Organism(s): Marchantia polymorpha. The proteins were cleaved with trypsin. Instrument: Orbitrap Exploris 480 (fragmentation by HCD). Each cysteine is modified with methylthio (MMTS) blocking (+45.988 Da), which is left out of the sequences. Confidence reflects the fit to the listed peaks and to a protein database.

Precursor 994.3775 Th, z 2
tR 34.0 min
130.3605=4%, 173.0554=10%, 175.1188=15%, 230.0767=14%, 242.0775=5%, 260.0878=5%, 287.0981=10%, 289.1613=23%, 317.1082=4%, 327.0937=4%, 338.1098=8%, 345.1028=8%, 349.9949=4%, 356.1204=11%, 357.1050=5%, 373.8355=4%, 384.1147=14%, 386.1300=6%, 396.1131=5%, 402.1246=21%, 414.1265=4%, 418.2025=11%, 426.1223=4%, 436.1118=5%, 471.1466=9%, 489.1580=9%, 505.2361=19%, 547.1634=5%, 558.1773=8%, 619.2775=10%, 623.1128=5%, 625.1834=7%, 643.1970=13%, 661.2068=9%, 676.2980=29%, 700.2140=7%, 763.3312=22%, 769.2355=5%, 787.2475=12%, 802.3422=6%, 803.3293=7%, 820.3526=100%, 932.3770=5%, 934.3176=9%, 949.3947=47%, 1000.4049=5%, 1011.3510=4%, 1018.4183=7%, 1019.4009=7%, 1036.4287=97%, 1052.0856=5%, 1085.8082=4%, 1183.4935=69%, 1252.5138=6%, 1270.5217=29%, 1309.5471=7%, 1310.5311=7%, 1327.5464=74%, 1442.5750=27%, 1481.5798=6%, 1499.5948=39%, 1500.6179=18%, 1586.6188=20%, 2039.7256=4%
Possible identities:
1. GGDGDSGDGSFSEGSGNSENR (99%)
Chemical formula: C74H110N26O39
Calculated monoisotopic mass: 1986.7423 Da
Precursor mass error: -1.0 ppm
Matched intensity: 86%
Bond coverage: 18 of 20
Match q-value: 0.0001
Protein's organism: Marchantia polymorpha
Observed mass: 1986.740 Da
Peak labels: [(173.0554, "internal GD"), (175.1188, "y1"), (230.0767, "b3"), (242.0775, "internal GDS-H2O"), (260.0878, "internal GDS"), (287.0981, "b4"), (289.1613, "y2"), (317.1082, "internal GDSG"), (345.1028, "internal GDGD"), (384.1147, "b5-H2O"), (402.1246, "b5"), (418.2025, "y3"), (471.1466, "b6-H2O"), (489.1580, "b6"), (505.2361, "y4"), (619.2775, "y5"), (643.1970, "b8-H2O"), (661.2068, "b8"), (676.2980, "y6"), (700.2140, "b9-H2O"), (763.3312, "y7"), (787.2475, "b10-H2O"), (802.3422, "y8-H2O"), (803.3293, "y8-NH3"), (820.3526, "y8"), (932.3770, "y9-NH3"), (934.3176, "b11-H2O"), (949.3947, "y9"), (1018.4183, "y10-H2O"), (1019.4009, "y10-NH3"), (1036.4287, "y10"), (1183.4935, "y11"), (1252.5138, "y12-H2O"), (1270.5217, "y12"), (1309.5471, "y13-H2O"), (1310.5311, "y13-NH3"), (1327.5464, "y13"), (1442.5750, "y14"), (1481.5798, "y15-H2O"), (1499.5948, "y15"), (1586.6188, "y16")]